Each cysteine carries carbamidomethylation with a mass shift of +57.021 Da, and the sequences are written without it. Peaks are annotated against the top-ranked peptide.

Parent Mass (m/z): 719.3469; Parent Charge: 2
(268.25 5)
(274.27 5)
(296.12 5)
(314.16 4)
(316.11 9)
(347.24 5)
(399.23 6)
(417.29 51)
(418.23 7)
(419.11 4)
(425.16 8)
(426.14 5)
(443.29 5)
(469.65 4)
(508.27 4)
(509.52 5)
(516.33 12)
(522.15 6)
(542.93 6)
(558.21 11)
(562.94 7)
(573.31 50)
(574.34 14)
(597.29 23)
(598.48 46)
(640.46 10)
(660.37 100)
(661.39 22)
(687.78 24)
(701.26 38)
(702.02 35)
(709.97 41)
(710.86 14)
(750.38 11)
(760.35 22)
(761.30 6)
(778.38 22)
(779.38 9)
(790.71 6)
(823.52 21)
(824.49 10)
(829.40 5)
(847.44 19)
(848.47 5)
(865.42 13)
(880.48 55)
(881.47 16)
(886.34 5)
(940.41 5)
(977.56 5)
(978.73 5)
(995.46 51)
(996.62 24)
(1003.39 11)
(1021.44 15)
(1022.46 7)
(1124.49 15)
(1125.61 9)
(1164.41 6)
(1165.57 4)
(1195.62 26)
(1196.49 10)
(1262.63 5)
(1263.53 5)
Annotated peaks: 274.27 (y2), 296.12 (b3-H2O), 314.16 (b3), 399.23 (y3-H2O), 417.29 (y3), 418.23 (y3 isotope), 425.16 (b4-H2O), 443.29 (b4), 516.33 (y4), 558.21 (b5), 562.94 (y10 2+), 573.31 (y5), 574.34 (y5 isotope), 597.29 (b6-H2O), 598.48 (y11 2+), 660.37 (y6), 661.39 (y6 isotope), 709.97 (prec-H2O 2+), 750.38 (a7), 760.35 (b7-H2O), 761.30 (b7-H2O isotope), 778.38 (b7), 779.38 (b7 isotope), 823.52 (y7), 824.49 (y7 isotope), 847.44 (b8-H2O), 848.47 (b8-H2O isotope), 865.42 (b8), 880.48 (y8), 881.47 (y8 isotope), 977.56 (y9-H2O), 995.46 (y9), 996.62 (y9 isotope), 1003.39 (b10-H2O), 1021.44 (b10), 1022.46 (b10 isotope), 1124.49 (y10), 1125.61 (y10 isotope), 1164.41 (b11), 1165.57 (b11 isotope), 1195.62 (y11), 1196.49 (y11 isotope), 1263.53 (b12)
Plausible peptides:
1. ELAEDGYSGVE[Methyl]VR	0.90
Mods: methylation on E11
Explained intensity: 80%
Protein match: Small ribosomal subunit protein uS3 (RPS3, P23396)
Taxon: Homo sapiens
Order not fixed by the main ion series: E1-L2

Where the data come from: This sample is of Homo sapiens origin. The proteins underwent trypsin digestion. The fragment scans are low resolution (about ±0.5 m/z).